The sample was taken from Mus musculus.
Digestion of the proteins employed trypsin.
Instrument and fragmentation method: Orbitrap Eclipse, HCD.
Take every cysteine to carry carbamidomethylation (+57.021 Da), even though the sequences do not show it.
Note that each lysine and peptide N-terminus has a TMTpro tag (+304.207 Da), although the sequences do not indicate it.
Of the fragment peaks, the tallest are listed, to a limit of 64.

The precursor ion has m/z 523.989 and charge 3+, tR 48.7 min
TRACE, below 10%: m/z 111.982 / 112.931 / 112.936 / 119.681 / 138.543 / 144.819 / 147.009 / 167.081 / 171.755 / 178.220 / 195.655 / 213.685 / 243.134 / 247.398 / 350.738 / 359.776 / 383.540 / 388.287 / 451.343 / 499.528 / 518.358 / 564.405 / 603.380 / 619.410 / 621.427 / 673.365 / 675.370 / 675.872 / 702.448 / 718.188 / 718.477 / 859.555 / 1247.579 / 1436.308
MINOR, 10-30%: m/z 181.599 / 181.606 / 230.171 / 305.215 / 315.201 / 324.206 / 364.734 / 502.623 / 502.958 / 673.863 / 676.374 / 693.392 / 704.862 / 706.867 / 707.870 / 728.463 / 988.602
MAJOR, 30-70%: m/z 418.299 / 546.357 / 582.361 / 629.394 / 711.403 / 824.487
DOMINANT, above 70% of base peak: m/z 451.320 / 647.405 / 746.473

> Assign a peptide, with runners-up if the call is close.
LQTVIEMK
Estimated confidence: very strong, 99%

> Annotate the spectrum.
mz,ion
451.320,y1
582.361,y2
711.403,y3
824.487,y4
418.299,b1
546.357,b2
647.405,b3
746.473,b4
859.555,b5
988.602,b6
693.392,y3-H2O
629.394,b3-H2O
728.463,b4-H2O
518.358,a2
619.410,a3
718.477,a4
243.134,IE internal
305.215,tag ion

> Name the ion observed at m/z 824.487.
What appears at m/z 824.487 is y4, namely the last 4 residues (IEMK), charge 1+.

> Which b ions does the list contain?
b1, b2, b3, b4, b5 and b6.

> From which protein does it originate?
ERC protein 2 (Erc2, Q6PH08), residues 376 to 383; number of other genes with the same peptide: 1.